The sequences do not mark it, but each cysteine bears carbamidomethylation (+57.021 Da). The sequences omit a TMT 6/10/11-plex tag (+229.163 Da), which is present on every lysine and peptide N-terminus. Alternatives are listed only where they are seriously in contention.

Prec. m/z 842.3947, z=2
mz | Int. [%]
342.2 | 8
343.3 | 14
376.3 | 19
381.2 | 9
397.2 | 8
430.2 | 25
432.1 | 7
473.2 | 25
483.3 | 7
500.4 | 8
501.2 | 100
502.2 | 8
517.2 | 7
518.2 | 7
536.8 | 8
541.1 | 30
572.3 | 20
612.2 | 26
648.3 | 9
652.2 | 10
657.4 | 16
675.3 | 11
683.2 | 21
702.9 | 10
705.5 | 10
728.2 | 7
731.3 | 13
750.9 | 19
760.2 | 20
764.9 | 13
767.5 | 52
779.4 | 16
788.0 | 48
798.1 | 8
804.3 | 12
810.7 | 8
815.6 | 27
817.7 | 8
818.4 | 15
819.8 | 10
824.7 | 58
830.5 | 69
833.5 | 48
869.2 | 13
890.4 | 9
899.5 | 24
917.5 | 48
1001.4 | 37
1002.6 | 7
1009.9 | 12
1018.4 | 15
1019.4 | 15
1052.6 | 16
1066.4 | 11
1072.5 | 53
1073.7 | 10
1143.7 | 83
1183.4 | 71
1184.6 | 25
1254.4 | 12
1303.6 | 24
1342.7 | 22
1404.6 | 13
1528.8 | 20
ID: LSAPGCWAACTNF
Confidence: almost certain, 99%
Mods: only the fixed ones
Calculated mass: 1682.7748 Da
Error: +0.0 ppm
Cleavages seen: 9 of 12
Protein match: Proteolipid protein 2 (PLP2, Q04941)
Organism: Homo sapiens
Order taken from the database: P4-C6, N12-F13
Marked peaks: {"b1": 343.3, "y3": 381.2, "b2": 430.2, "a3": 473.2, "b3-H2O": 483.3, "b3": 501.2, "b3 13C": 502.2, "y4": 541.1, "y5": 612.2, "y6": 683.2, "precursor-H2O^2": 833.5, "y7": 869.2, "b7": 1001.4, "b7 13C": 1002.6, "b8": 1072.5, "b8 13C": 1073.7, "b9": 1143.7, "y10": 1183.4, "y10 13C": 1184.6, "y11": 1254.4, "b10": 1303.6, "b11": 1404.6}

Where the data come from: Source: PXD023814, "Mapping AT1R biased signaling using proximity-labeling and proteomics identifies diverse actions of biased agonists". The sample material stems from Homo sapiens. Experimental condition: material: cells (streptavidin-enriched proximity-labeled proteins); genotype: doxycycline-inducible AT1R-APEX overexpression; extract: biotin-streptavidin enrichment; method: TMT multiplexed labeling, Orbitrap. Digest: trypsin. Peptides were fragmented with CID. Low-resolution MS/MS; allow 0.5 m/z on fragment masses.